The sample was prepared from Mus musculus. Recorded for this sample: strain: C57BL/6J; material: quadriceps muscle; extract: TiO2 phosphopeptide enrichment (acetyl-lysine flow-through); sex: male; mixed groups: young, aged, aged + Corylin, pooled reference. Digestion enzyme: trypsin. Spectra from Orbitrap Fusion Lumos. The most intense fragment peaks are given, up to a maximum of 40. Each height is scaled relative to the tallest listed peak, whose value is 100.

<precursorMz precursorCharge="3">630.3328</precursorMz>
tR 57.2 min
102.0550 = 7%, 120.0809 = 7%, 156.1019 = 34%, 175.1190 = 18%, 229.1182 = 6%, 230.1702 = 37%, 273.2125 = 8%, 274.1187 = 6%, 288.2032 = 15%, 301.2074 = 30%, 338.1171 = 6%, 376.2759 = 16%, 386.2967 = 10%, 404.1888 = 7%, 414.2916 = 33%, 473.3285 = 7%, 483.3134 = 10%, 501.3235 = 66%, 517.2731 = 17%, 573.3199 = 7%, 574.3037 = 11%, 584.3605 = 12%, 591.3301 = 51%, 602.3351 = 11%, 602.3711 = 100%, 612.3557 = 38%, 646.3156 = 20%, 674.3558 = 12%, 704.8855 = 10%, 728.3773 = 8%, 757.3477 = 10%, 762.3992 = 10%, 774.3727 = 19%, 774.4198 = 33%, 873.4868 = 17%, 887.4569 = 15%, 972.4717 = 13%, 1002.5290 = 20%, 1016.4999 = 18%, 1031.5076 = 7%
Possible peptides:
  (+229.16)-TNEK(+72.02)VELQELNDR, likely
Precursor neutral mass: 1887.977 Da
Peak labels:
230.1702: intact tag
774.4198: b(4)
646.3156: y(5)
1002.5290: b(6)
774.3727: y(6)
1016.4999: y(8)
175.1190: y(1)
873.4868: b(5)
517.2731: y(4)
887.4569: y(7)
574.3037: b(3)
757.3477: y(6)-NH3
404.1888: y(3)
102.0550: immonium E